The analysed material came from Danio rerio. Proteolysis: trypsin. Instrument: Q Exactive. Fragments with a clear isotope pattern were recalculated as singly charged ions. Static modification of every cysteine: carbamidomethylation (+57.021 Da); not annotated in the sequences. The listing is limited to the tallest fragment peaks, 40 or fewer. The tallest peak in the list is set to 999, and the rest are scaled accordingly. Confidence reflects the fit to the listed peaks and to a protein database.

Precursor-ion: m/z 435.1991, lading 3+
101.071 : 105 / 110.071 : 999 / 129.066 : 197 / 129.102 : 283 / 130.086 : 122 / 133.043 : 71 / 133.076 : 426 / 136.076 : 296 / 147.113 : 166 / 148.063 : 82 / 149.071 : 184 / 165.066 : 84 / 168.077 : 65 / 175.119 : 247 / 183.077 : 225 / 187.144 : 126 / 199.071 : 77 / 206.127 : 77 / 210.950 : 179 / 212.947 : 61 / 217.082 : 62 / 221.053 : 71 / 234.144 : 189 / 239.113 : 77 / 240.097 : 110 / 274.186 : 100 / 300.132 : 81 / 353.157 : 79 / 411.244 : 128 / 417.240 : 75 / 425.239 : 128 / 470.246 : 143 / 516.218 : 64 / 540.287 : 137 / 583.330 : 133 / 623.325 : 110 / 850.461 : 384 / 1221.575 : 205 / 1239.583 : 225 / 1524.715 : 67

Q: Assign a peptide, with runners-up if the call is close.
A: HTNYTM[Oxidation]EHVR 0.99

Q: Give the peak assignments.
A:
Imm-H 110.071
Imm-Y 136.076
y1 175.119
y4 540.287
y3 411.244
y5-CH4SO 623.325
y2 274.186
b5-H2O++ 300.132
b3 353.157
y3++ 206.127
b2 239.113
b3-H2O++ 168.077
b4 516.218

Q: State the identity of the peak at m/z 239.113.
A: m/z 239.113 = b2; the first 2 residues (HT), charge 1+.

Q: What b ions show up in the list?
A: b2, b3 and b4.

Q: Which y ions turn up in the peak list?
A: y1, y2, y3 and y4.